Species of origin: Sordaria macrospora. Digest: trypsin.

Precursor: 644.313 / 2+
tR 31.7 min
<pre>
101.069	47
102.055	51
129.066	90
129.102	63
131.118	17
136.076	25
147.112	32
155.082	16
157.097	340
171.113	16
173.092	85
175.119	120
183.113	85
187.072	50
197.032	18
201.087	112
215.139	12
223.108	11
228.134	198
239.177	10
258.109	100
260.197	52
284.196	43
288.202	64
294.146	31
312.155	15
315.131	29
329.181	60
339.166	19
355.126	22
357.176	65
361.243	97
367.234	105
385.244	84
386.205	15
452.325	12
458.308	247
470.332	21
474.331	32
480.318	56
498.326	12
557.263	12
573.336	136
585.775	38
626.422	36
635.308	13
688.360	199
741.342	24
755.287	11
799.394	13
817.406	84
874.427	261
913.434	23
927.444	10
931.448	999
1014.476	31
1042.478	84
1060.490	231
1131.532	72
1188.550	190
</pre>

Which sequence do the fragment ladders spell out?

At charge 2+, a precursor m/z of 644.313 gives a neutral mass of 1286.611 Da.

y series from the C-terminal end, starting value H2O + H+ (19.018):
y1 175.119: +156.101 = R
y2 288.202: +113.083 = L/I
y4 458.308: +170.106 = a gap that may be A + V, or G + L/I (this step gives no order)
y5 573.336: +115.028 = D
y6 688.360: +115.024 = D
y7 817.406: +129.046 = E
y8 874.427: +57.021 = G
y9 931.448: +57.021 = G
y10 1060.490: +129.042 = E
y11 1131.532: +71.042 = A
y12 1188.550: +57.018 = G
Subtract the last y ion from the whole peptide (MH+): 99.07 = V

b ladder as read from the N-terminus, with a proton (1.007) as the base:
b(n) 157.097: +156.090 = a gap that may be R, or G + V (this step gives no order)
b(n) 228.134: +71.037 = A
b(n) 357.176: +129.042 = E

Partial sequence: VGAEGGEDD<170.106>LR. L is written for L/I.

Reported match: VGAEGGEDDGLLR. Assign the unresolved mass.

170.106 = GL (calculated 170.106)
Total: 1286.610 Da calculated, 1286.611 Da from the precursor.

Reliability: 0.99
Peak assignments:
y1 175.119
y2 288.202
y4 458.308
y5 573.336
y6 688.360
y7 817.406
y8 874.427
y9 931.448
y10 1060.490
y11 1131.532
y12 1188.550
b2 157.097
b3 228.134
b4 357.176
y7-H2O 799.394
y9-H2O 913.434
y10-H2O 1042.478
y11-H2O 2+ 557.263
y12-H2O 2+ 585.775
b4-H2O 339.166
a2 129.102
a4 329.181
prec-H2O 2+ 635.308
internal-GA 129.066
internal-GL 171.113
internal-AE-CO 173.092
internal-EG 187.072
internal-AE 201.087
internal-GAE 258.109
internal-GLL 284.196
internal-GAEG 315.131
imm. E 102.055